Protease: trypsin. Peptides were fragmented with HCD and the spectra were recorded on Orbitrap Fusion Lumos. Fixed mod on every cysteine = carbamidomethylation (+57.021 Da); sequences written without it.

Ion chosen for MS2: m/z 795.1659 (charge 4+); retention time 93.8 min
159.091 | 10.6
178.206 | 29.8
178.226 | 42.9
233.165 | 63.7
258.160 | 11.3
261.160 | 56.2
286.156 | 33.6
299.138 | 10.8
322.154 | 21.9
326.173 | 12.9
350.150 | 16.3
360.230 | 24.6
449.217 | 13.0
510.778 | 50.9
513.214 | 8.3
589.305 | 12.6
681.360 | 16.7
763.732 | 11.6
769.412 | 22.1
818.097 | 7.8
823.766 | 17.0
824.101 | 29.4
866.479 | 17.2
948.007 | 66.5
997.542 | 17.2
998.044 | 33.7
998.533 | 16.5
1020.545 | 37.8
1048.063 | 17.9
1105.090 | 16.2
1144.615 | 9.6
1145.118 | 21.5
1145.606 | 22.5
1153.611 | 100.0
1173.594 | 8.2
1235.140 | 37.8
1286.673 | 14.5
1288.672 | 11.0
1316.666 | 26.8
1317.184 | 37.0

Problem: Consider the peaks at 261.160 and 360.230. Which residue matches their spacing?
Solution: With a residue mass of 99.068, valine (V) matches the gap of 99.070.

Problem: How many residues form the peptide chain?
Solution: The peptide is 24 residues long.

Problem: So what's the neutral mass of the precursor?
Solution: 3176.634 Da, calculated as (m/z − 1.00728) × 4.

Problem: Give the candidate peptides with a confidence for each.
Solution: FIVWYYPNTVYVDRDILPK[GG]TLYER, 0.99

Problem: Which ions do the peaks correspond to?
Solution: Imm-W at 159.09; a2 at 233.17; b2 at 261.16; y2-H2O at 286.16; internal-WY-CO at 322.15; internal-WY at 350.15; b3 at 360.23; y3-H2O at 449.22; y7^2 at 510.78; internal-WYY at 513.21; y5 at 681.36; y18^3 at 769.41; y19^3 at 823.77; y19^3+i at 824.10; y13^2 at 866.48; y14^2 at 948.01; y15^2 at 997.54; y15^2+i at 998.04; y7 at 1020.55; y16^2 at 1048.06; y17^2 at 1105.09; y18-H2O^2 at 1144.62; y18-H2O^2+i at 1145.12; y18^2 at 1153.61; y19^2 at 1235.14; y20^2 at 1316.67

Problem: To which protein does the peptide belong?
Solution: Intraflagellar transport protein 80 homolog (IFT80, Q9P2H3), residues 529 to 552.

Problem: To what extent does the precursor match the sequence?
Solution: The deviation from the calculated m/z of 795.1657 is +0.3 ppm.

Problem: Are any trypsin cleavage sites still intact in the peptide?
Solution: It contains 1, located after R14.

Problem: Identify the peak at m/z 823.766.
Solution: The signal at m/z 823.766 corresponds to y19^3, namely the last 19 residues (YPNTVYVDRDILPKTLYER), charge 3+.